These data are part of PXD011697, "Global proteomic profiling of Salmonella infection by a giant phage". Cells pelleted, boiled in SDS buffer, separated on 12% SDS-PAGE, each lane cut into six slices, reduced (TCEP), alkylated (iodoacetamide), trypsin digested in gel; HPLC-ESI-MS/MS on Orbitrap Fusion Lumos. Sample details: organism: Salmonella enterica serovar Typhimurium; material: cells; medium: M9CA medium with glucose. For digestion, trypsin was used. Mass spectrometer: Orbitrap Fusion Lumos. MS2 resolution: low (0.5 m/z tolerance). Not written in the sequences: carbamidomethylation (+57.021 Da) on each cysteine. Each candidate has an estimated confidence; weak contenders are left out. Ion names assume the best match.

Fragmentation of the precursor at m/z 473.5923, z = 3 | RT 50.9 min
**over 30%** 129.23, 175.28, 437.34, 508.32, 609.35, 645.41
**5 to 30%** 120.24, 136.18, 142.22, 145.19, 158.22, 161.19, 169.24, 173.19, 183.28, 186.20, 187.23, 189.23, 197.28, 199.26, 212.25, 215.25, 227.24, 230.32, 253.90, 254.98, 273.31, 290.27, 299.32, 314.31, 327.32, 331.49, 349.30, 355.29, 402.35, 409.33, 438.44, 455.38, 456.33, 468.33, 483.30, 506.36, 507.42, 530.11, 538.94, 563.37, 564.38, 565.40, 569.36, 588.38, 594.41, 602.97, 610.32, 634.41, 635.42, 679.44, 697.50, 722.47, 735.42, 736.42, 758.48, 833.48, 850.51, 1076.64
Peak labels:
120.24 → imm F
158.22 → y1-NH3
175.28 → y1
187.23 → a2
215.25 → b2
290.27 → y2
349.30 → b6++
437.34 → y3
456.33 → b8++
508.32 → y4
538.94 → y9++
569.36 → b5
602.97 → y10++
609.35 → y5
610.32 → y5 M+1
679.44 → b6-H2O
697.50 → b6
722.47 → y6
833.48 → y7-NH3
850.51 → y7
1076.64 → y9
Potential peptides:
- LTKPEQLTAFDR 99%
Elemental formula: C63H103N17O20; Mass error: -1.0 ppm; Intensity explained: 45%; Cleavages seen: 9 of 11; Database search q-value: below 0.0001; Neutral mass: 1417.755 Da